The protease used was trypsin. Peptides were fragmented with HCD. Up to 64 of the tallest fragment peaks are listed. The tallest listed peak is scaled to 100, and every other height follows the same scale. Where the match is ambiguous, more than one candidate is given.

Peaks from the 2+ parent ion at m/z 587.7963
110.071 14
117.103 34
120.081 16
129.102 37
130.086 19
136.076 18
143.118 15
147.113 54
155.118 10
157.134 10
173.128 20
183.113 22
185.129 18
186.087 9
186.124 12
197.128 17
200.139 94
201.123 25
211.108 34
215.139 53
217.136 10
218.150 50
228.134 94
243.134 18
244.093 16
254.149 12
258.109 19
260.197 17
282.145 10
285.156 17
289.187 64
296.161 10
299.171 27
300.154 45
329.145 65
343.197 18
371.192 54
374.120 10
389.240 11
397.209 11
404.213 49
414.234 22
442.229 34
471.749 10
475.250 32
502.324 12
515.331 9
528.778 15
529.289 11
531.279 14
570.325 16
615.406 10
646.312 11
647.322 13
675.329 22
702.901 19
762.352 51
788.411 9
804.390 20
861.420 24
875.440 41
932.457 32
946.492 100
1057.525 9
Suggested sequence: ELAVDEELEK [0.98]
Modifications: none
Elemental formula: C50H83N11O21
Calculated monoisotopic mass: 1173.5765 Da
Mass error: +1.3 ppm
Matched intensity: 19%
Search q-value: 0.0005
Measured neutral mass: 1173.578 Da
Residues the ladder does not order: E1-L2, L8-E9
Labelled peaks: 129.102 -> y1-H2O, 130.086 -> y1-NH3, 147.113 -> y1, 215.139 -> a2, 243.134 -> b2, 296.161 -> b3-H2O, 389.240 -> y3, 647.322 -> y5, 762.352 -> y6, 861.420 -> y7, 932.457 -> y8